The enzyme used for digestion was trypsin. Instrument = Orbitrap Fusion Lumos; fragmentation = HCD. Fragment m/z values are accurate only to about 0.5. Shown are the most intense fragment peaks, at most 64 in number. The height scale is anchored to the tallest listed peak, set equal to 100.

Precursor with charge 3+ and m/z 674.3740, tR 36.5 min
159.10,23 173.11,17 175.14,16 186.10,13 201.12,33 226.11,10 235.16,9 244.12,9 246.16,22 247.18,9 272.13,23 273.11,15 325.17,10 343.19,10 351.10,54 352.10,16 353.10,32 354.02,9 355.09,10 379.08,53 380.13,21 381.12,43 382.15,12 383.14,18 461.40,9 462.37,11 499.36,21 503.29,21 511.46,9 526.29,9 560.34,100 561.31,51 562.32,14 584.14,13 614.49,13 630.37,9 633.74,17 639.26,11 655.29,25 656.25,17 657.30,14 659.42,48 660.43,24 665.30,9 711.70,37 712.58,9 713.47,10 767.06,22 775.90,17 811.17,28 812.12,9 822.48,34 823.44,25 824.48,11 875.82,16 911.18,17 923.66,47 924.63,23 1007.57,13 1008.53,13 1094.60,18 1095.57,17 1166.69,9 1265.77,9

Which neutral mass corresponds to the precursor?
The neutral mass is 2020.100 Da, from (m/z − 1.00728) × 3.

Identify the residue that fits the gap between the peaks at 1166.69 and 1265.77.
gap=99.08; residue=valine (V); residue mass=99.07

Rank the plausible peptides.
  EAAEAQGVVDKPLVDVKPR	very strong

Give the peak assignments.
a2 173.11, y1 175.14, b2 201.12, a3 244.12, b3 or y2 272.13, b4-H2O 383.14, y8++ 462.37, y4 499.36, y9++ 526.29, y5 614.49, y11++ 633.74, b7-H2O 639.26, y13++ 711.70, y6 713.47, y15++ 811.17, y16++ or b17++ 875.82, y17++ 911.18, y8 923.66, y8 M+1 924.63, y10 1166.69, y11 1265.77

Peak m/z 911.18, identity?
m/z 911.18 is identified as y17++, representing the last 17 residues (AEAQGVVDKPLVDVKPR), charge 2+.

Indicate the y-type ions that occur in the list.
y1, y4, y5, y6, y8, y9, y10, y11, y13, y15 and y17.

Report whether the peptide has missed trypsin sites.
No missed sites.